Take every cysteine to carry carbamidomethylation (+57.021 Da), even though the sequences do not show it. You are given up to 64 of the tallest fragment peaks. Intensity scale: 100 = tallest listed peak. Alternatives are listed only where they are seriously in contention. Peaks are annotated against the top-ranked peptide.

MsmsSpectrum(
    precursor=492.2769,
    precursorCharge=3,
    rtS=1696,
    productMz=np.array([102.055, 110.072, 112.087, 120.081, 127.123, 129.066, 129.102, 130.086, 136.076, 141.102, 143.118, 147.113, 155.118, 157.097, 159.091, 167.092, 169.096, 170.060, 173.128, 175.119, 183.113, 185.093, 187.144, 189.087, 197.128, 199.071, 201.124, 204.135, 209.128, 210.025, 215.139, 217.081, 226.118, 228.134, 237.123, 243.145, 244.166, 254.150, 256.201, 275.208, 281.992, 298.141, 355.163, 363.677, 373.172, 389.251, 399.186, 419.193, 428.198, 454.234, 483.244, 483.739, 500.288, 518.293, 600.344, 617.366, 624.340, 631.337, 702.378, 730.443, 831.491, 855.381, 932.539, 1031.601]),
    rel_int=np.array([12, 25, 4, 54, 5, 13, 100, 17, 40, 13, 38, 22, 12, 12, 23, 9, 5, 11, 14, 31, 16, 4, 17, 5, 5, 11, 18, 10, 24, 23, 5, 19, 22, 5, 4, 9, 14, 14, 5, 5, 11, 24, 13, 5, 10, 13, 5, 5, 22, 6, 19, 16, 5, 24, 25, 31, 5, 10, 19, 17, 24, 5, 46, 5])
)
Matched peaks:
- y(1), 147.113
- y(2), 275.208
- y(3), 389.251
- y(4), 518.293
- y(5), 617.366
- y(6), 730.443
- y(7), 831.491
- y(8), 932.539
- y(9), 1031.601
- y(11)²⁺, 624.340
- y(13)²⁺, 702.378
- b(2), 129.066
- b(3), 228.134
- y(1)-H2O, 129.102
- y(1)-NH3, 130.086
- y(4)-H2O, 500.288
- y(5)-NH3, 600.344
- internal GVN(+0.98)T, 373.172
- immonium E, 102.055
Candidate: AGVN(+0.98)TVTTLVENKK [probable]
Modified residues: deamidation on N4 | Elemental formula: C63H111N17O23 | Calculated monoisotopic mass: 1473.8039 Da | Intensity explained: 38% | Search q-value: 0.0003 | From protein: Large ribosomal subunit protein eL8 (RPL7A, P62424) | Taxon: Homo sapiens | Observed mass: 1473.809 Da | Stretches of unproven order: N4-T5

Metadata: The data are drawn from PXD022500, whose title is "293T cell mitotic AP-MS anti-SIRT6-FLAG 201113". The sample material stems from Homo sapiens. Recorded for this sample: strain: HEK293T; material: cells; treatment: paclitaxel (mitotic arrest); time: mitosis; medium: DMEM with 10% fetal bovine serum; extract: anti-FLAG immunoprecipitation, in-gel digest. Protease for the digest: trypsin. The fragmentation method was HCD, and the measurements were made on Q Exactive HF.